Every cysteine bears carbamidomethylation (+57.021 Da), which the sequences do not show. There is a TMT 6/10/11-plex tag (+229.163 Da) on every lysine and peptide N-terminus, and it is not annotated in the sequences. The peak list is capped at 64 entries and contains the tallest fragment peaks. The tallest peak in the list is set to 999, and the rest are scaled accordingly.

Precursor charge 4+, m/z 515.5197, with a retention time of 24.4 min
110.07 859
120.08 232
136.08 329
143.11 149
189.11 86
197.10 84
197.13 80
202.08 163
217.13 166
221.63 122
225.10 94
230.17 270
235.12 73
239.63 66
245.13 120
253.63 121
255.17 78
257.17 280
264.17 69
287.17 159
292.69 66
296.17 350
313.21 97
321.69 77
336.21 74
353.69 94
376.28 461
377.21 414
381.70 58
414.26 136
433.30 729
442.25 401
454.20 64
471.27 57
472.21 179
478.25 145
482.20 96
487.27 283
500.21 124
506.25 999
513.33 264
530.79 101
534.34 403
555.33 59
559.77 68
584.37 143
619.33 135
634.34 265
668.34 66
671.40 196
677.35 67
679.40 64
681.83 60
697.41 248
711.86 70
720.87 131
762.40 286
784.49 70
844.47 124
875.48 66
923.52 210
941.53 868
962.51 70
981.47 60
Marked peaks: {"506.25": "b2", "941.53": "y6", "110.07": "immonium H", "433.30": "y2", "376.28": "y1", "377.21": "b1", "534.34": "y3", "442.25": "b2-CH4SO", "136.08": "immonium Y", "230.17": "tag ion", "697.41": "y4", "120.08": "immonium F", "923.52": "y6-H2O", "217.13": "PF-CO internal", "478.25": "a2", "619.33": "b3", "720.87": "y11 2+", "844.47": "y5", "245.13": "PF internal", "530.79": "y7-H2O 2+", "225.10": "SH internal", "197.10": "SH-CO internal", "235.12": "HP internal", "711.86": "y11-H2O 2+", "559.77": "b8 2+", "677.35": "y10 2+", "668.34": "y10-H2O 2+", "679.40": "y4-H2O", "681.83": "b10 2+", "981.47": "b7", "555.33": "b3-CH4SO", "471.27": "y6 2+"}
Proposed peptide: M[Oxidation]EISSTSHPFYTGK
P(correct): 0.99
Elemental formula: C86[13C]8H145N19[15N]2O28S
Calculated monoisotopic mass: 2058.0498 Da
Precursor error: -0.0 ppm
Matched intensity: 65%
Bonds covered: 11 of 13
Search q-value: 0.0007
Neutral mass: 2058.050 Da
Order not shown by the fragments: S5-S7
Another precursor seems to contribute: EQFQLSAHK (3+, m/z 515.96): b2 487.27, y2 513.33, y3 584.37, b3 634.34, y4 671.40, b4 762.40, y5 784.49, b5 875.48, b6 962.51

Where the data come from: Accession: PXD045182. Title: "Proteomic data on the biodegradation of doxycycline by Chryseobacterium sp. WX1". Species sampled: Chryseobacterium sp. P567. The sample: strain: WX1; material: cells; time: 24 h; medium: doxycycline degradation medium. The protein sample was treated with trypsin for digestion. Instrument used: Orbitrap Exploris 480. Fragmentation used: HCD.